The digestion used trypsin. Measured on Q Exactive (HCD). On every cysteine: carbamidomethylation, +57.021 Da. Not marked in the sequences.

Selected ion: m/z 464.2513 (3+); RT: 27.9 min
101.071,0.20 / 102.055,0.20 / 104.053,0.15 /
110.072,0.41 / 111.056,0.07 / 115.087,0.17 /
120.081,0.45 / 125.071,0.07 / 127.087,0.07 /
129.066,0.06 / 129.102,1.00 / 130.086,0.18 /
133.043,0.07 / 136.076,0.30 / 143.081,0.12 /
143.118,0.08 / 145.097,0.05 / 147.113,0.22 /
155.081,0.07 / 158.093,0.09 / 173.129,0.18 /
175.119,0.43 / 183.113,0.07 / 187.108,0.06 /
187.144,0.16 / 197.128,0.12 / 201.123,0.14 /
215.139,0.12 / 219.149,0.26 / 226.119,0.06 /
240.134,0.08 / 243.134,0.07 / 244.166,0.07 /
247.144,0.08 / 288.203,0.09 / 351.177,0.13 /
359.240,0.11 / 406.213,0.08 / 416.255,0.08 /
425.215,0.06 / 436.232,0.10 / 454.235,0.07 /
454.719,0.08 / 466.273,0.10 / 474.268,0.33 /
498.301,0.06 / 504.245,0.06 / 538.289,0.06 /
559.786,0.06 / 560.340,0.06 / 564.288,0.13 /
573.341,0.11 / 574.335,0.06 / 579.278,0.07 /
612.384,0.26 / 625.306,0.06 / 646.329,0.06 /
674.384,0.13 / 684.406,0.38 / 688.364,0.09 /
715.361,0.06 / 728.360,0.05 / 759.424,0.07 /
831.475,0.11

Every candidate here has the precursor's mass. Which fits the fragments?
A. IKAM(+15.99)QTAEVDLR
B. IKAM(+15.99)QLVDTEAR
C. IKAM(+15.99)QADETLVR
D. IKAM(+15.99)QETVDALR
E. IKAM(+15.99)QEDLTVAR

D
Matched b and y ions stand at 2 for A, 1 for B, 1 for C, 6 for D and 2 for E.

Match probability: 99%
Annotation: 175.119 is y1, 474.268 is y4, 102.055 is imm(E), 101.071 is imm(Q), 104.053 is imm(M), 674.384 is y6, 359.240 is y3, 573.341 is y5, 288.203 is y2, 158.093 is y1-NH3